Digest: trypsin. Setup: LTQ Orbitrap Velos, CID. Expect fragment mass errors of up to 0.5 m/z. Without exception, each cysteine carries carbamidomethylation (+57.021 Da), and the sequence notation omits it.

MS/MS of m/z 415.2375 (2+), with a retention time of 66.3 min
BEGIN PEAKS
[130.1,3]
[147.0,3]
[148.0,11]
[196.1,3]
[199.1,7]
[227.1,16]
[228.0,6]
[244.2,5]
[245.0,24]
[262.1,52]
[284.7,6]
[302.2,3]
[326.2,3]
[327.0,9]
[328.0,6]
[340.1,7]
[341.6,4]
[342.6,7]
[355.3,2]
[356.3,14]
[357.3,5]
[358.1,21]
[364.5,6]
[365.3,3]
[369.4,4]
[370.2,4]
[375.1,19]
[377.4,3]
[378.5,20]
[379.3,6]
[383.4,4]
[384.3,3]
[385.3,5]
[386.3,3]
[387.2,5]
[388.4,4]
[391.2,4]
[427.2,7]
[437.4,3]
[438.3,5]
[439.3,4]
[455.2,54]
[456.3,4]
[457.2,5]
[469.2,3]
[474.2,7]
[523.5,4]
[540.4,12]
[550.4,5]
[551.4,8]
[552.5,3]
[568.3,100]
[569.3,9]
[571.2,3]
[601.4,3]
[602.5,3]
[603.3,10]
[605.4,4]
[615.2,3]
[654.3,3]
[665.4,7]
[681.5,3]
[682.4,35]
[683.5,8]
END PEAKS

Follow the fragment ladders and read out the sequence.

The precursor ion (m/z 415.2375, charge 2+) has a neutral mass of 828.460 Da.

Stepping through the y ions from the C-terminus, beginning from water plus a proton (19.018):
y1 148.0: +129.0 = E
y2 262.1: +114.1 = N
y3 375.1: +113.0 = L/I
y4 474.2: +99.1 = V
y5 603.3: +129.1 = E
Last y ion to MH+: 226.2 = a gap consistent with E + P, or L/I + L/I

Beginning at a proton (1.007), read the b ions from the N-terminus:
b2 227.1: +226.1 = a gap consistent with E + P, or L/I + L/I
b3 356.3: +129.2 = E
b4 455.2: +98.9 = V
b5 568.3: +113.1 = L/I
b6 682.4: +114.1 = N
Beyond the last b ion, up to the whole peptide (MH+, less water): 129.1 = E

What the steps support is [226.1 Da]EVLNE; they leave the rest open. Leu and Ile weigh the same, so both are written L.

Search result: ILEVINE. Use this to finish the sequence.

- IL: calculated 226.168, observed 226.1
Total: 828.459 Da calculated, 828.460 Da from the precursor.

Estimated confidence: 0.99
Peaks accounted for: y1 148.0, a2 199.1, b2 227.1, y2-NH3 245.0, y2 262.1, b3 356.3, b3 M+1 357.3, y3-NH3 358.1, y3 375.1, b4 455.2, y4-NH3 457.2, y4 474.2, b5 568.3, b5 M+1 569.3, y5 603.3, b6-NH3 665.4, b6 682.4, b6 M+1 683.5